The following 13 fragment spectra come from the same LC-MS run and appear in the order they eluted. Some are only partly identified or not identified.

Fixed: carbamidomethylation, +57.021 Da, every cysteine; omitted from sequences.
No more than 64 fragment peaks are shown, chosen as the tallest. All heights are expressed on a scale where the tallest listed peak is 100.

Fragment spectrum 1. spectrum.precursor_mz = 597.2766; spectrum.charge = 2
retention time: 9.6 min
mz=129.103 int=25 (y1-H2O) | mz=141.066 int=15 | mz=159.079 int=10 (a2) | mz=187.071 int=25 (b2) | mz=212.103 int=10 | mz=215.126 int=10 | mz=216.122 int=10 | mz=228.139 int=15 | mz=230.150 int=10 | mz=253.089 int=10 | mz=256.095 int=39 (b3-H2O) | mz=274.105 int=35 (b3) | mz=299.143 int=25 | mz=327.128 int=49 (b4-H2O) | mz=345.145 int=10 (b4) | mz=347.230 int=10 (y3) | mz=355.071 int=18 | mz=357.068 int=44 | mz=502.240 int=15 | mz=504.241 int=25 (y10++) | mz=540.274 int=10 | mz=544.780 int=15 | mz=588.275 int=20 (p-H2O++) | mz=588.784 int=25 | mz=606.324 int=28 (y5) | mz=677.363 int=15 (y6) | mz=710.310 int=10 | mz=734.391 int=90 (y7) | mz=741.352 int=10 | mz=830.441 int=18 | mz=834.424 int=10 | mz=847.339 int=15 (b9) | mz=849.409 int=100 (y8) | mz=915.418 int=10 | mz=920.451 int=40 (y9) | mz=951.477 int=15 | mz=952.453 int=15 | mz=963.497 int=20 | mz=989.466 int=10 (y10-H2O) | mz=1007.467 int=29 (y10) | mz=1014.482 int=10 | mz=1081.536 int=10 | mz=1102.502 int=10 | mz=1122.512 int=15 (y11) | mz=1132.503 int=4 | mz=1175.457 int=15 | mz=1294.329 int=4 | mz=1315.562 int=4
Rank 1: ADSADGAMQLSK, 99%

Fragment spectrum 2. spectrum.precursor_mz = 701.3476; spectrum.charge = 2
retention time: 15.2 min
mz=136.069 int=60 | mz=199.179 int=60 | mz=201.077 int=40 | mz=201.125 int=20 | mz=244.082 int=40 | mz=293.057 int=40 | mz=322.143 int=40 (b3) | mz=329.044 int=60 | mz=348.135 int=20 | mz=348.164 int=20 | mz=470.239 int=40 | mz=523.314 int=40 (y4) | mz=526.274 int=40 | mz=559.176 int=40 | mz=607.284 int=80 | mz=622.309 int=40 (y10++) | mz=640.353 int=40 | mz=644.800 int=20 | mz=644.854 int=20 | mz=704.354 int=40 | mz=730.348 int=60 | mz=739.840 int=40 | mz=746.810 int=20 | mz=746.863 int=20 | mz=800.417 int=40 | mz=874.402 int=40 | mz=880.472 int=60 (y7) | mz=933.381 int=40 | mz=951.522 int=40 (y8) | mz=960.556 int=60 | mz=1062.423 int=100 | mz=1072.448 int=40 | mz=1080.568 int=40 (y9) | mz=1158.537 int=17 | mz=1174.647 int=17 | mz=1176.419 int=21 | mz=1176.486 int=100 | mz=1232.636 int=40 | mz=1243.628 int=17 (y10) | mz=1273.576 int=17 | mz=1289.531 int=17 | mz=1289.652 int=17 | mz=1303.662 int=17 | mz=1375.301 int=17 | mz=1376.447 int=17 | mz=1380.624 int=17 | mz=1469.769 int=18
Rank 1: TGYEADIEFKTK, 90%

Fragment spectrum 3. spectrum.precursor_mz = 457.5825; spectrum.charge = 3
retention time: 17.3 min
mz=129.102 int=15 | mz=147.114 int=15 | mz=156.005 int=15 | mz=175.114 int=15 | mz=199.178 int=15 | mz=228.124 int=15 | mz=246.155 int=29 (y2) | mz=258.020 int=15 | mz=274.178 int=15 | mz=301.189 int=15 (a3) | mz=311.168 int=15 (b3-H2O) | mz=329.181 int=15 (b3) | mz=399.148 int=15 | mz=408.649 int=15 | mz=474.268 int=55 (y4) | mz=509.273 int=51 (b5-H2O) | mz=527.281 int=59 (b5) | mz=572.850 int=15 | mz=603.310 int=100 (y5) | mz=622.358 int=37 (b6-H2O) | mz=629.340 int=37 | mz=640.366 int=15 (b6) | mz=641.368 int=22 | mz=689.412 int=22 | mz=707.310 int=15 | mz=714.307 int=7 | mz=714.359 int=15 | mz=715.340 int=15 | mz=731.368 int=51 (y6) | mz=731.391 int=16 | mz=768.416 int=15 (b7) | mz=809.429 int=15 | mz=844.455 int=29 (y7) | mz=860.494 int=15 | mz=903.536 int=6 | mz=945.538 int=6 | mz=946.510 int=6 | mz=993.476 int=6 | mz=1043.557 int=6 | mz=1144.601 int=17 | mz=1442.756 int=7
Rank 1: ISQPTIQEDLAR, 99%

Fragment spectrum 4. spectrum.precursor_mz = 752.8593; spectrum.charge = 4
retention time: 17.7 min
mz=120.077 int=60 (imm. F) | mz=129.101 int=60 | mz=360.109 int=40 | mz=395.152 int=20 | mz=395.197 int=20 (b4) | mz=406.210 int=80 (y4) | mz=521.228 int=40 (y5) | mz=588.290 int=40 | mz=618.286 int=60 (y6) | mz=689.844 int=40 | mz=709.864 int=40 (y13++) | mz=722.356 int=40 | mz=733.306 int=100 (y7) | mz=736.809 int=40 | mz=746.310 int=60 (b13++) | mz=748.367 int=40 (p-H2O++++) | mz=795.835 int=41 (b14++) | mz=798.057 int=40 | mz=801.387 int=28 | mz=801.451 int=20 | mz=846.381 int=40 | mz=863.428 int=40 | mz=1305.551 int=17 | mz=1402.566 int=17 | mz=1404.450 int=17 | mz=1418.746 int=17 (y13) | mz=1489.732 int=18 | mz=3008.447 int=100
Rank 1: SGIHHFNTHTDEDVVPLFTKDPDGSSR, 90%

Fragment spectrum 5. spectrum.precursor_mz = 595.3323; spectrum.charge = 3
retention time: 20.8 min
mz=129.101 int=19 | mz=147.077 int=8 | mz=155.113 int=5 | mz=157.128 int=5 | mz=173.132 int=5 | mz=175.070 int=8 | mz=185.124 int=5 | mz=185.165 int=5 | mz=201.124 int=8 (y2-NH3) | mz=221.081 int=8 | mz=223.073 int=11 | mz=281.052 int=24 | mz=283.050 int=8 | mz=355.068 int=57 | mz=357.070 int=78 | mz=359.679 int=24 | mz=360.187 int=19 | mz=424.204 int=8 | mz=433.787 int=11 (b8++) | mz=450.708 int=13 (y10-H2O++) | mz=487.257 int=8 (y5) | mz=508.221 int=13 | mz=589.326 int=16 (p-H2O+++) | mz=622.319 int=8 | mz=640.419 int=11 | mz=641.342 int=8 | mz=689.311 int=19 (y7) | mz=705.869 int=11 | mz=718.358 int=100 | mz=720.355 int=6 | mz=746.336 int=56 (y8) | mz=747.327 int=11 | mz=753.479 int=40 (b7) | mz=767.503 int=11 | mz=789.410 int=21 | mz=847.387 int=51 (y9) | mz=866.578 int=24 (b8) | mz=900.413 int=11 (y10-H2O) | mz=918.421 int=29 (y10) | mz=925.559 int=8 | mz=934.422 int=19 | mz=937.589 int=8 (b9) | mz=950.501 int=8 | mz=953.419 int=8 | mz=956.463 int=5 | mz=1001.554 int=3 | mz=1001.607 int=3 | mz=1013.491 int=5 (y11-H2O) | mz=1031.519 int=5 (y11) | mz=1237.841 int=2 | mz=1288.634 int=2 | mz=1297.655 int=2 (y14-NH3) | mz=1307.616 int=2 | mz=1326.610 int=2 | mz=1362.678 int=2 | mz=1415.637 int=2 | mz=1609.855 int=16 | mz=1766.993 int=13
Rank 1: LKEVVAILATGDSPDGAK, 90%

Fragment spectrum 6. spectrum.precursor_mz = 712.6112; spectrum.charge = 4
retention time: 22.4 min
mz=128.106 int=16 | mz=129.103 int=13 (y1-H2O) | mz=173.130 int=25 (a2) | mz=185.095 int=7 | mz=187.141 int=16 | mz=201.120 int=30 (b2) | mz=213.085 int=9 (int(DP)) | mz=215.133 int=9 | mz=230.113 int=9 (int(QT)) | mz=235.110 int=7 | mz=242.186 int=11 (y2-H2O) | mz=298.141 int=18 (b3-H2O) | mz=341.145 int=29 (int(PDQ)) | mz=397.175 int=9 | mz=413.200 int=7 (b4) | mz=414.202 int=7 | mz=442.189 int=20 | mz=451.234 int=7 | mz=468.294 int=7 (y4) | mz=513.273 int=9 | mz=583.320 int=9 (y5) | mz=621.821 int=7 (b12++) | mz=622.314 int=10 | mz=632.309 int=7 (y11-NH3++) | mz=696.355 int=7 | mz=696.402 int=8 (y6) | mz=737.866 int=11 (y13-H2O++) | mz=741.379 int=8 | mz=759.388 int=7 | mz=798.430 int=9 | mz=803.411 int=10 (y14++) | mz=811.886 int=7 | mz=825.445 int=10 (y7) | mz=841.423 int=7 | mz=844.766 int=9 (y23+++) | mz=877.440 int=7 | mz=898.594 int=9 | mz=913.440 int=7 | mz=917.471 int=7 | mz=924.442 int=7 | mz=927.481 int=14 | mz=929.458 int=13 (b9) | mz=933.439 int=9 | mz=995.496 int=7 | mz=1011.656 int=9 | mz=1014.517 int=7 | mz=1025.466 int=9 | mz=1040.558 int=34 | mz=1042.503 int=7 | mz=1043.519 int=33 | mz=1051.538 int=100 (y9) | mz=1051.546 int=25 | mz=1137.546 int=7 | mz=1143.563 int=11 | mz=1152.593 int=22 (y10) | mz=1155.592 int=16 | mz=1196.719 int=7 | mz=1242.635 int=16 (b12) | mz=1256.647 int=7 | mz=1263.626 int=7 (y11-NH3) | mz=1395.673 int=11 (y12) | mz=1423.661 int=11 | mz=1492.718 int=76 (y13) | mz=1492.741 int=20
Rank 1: VTDPATDKTIAELPDQTPEEIDHAIK, 99%

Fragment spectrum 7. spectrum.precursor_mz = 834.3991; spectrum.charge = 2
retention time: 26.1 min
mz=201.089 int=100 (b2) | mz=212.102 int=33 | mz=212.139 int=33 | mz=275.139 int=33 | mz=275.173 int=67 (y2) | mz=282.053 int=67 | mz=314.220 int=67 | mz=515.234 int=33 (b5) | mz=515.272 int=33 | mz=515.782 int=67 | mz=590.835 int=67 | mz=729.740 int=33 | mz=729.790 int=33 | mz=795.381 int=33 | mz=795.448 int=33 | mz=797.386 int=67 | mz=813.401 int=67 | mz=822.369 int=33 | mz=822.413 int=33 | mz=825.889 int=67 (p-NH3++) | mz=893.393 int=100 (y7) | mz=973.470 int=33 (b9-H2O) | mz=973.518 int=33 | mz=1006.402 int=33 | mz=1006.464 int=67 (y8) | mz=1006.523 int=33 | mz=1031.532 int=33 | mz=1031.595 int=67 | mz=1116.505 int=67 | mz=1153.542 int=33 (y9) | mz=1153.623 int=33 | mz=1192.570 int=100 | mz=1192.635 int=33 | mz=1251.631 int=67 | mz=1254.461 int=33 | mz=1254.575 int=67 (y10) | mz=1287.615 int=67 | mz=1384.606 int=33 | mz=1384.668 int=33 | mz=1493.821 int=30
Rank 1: AEVNTFLSETDWQK, 90%

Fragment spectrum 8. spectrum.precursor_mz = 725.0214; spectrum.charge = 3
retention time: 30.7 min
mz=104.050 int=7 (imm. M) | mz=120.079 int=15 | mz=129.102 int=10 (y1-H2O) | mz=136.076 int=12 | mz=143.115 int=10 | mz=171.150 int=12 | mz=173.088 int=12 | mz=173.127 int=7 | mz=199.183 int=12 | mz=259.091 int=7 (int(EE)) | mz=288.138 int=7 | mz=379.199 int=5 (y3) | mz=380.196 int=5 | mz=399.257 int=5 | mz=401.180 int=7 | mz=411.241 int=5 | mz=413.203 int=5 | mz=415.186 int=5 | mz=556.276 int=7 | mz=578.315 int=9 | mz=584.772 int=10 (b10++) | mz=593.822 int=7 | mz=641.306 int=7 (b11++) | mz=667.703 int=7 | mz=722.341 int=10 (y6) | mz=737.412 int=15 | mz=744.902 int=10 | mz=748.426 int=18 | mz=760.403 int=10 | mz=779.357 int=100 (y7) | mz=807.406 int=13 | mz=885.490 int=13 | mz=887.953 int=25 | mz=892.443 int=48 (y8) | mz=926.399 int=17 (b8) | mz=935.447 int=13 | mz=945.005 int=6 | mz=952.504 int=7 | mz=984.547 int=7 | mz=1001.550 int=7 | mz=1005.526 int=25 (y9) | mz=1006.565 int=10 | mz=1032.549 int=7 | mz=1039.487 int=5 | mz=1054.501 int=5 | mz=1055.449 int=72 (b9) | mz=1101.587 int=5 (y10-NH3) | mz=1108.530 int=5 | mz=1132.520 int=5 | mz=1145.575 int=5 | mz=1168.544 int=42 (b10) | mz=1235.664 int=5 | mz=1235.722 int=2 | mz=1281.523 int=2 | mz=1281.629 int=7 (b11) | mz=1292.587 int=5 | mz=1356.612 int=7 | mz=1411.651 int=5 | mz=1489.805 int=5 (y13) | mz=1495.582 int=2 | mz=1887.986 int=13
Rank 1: LGHCESIEEILIGEDVMTK, 90%

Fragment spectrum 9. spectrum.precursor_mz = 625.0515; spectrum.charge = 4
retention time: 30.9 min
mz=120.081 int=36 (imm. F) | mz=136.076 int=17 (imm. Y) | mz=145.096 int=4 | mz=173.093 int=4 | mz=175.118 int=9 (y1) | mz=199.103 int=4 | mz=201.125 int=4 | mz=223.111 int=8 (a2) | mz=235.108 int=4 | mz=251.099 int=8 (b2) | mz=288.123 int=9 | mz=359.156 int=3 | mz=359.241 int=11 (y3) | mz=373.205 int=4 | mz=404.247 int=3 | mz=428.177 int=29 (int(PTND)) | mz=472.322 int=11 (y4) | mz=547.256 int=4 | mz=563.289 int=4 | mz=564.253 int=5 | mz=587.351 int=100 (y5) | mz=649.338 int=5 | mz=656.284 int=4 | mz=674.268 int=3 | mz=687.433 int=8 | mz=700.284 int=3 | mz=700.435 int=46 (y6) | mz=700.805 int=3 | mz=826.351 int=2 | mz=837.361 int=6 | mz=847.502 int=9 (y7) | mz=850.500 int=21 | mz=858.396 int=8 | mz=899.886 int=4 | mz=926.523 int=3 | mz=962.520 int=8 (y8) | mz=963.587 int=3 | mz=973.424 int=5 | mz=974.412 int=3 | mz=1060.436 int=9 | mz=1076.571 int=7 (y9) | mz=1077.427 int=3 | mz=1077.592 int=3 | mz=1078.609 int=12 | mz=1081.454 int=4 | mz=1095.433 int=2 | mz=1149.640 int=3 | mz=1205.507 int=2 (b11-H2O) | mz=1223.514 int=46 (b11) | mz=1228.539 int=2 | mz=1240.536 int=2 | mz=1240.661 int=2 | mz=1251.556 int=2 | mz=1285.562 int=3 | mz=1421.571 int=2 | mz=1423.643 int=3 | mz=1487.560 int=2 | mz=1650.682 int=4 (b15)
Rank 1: YSDGFMIHSGQPTNDFIDIAIR, 90%
Likely co-fragmented peptide: TADLYAVLGLSK (2+, m/z 625.85): b2 173.093, y4 404.247, y8 850.500, y9 963.587, y10 1078.609

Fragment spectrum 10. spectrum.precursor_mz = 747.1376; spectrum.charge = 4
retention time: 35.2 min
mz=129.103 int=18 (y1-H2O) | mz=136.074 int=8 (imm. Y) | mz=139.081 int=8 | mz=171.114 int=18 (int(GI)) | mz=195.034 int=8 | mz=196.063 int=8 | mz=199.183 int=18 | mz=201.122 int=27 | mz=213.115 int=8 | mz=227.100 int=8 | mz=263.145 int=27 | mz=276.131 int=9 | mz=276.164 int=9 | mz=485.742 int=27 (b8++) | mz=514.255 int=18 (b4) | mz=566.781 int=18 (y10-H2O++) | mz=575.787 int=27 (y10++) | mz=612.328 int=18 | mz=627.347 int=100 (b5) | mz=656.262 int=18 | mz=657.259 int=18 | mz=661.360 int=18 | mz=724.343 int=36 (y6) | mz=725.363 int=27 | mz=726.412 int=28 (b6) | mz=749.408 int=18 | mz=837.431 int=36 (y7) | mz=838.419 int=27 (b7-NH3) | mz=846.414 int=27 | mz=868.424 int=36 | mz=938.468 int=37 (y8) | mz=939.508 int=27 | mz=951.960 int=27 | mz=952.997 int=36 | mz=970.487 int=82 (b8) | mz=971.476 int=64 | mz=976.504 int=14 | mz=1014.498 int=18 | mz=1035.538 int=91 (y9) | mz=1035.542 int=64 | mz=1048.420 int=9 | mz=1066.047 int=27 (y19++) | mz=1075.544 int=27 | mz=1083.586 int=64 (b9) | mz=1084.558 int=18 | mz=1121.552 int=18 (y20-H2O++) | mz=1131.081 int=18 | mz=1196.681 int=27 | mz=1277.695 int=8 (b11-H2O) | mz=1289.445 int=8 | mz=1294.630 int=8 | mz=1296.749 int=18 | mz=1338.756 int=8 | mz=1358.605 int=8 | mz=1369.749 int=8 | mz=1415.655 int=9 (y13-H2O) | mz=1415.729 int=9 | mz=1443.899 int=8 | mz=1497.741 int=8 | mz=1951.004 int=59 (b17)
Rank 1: RLEDLVEDIIVKEGPEDPTLDGIYEK, 90%

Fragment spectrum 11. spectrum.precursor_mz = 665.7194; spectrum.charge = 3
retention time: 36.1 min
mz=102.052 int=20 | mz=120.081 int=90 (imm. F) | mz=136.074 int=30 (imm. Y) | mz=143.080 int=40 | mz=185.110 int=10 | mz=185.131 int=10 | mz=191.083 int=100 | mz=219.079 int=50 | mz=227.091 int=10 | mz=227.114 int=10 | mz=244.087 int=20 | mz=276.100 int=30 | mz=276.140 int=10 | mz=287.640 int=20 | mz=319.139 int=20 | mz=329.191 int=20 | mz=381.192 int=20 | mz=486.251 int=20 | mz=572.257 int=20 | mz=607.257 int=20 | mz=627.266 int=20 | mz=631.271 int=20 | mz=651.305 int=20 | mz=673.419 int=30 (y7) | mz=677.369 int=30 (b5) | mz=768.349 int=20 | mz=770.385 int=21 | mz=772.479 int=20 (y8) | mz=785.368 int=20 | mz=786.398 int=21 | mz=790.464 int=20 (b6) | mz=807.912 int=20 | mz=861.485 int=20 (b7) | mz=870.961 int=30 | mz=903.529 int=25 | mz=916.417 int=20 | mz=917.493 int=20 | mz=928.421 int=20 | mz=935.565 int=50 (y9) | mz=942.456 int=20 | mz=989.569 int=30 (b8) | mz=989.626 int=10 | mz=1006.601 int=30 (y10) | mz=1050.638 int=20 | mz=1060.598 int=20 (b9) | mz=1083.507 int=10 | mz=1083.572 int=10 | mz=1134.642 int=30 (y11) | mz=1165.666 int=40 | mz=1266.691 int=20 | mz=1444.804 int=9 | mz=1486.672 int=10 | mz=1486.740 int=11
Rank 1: RLFPYLAQAYVLSAAALK, 90%

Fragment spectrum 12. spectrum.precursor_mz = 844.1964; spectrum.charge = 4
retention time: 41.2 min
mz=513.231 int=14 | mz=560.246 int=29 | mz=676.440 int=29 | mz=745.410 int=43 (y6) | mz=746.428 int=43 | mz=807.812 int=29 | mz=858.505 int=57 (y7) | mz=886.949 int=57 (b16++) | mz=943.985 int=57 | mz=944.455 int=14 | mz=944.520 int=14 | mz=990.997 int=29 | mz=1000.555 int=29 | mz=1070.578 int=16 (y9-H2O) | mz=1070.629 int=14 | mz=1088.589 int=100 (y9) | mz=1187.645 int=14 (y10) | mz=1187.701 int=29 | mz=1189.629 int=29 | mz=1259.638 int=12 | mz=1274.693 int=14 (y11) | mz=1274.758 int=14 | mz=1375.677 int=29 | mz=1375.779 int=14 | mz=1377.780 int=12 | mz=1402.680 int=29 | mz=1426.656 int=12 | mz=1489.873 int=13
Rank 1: TVAQHNGPWKADEPLQLITSVTEIELENLK, 60%

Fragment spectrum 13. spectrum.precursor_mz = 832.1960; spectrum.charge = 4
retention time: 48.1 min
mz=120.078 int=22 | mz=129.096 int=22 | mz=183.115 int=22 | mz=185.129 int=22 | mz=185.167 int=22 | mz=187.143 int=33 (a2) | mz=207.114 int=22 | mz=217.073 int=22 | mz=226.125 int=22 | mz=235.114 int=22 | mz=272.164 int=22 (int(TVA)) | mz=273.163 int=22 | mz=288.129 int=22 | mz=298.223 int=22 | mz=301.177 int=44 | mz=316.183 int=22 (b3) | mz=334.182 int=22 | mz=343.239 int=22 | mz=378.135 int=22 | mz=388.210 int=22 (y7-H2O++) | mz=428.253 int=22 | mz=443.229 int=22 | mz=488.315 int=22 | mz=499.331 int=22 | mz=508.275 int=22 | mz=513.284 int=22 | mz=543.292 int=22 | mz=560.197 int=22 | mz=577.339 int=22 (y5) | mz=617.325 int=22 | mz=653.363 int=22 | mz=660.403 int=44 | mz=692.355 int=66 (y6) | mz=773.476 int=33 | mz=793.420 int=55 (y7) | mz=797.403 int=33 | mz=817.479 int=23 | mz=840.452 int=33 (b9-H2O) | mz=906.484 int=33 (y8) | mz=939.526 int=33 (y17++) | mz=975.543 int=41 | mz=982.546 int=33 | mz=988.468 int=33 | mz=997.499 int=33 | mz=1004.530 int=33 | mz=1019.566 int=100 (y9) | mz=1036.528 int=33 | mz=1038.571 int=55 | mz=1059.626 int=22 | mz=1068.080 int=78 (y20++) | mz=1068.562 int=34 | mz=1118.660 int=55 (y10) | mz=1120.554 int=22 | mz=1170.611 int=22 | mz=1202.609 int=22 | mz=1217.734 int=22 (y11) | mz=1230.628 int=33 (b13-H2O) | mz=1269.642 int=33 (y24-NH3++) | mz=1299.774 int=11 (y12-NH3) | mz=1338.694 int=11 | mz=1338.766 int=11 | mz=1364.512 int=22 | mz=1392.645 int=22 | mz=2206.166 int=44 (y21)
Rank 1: ITTVAGVESYVAGAENGFDKVVVILTDIYGPK, 90%

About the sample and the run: Sample details: organism: Schwanniomyces etchellsii; strain: CECT 11406; material: yeast cells. Protease used: trypsin. MS used: TripleTOF 6600+.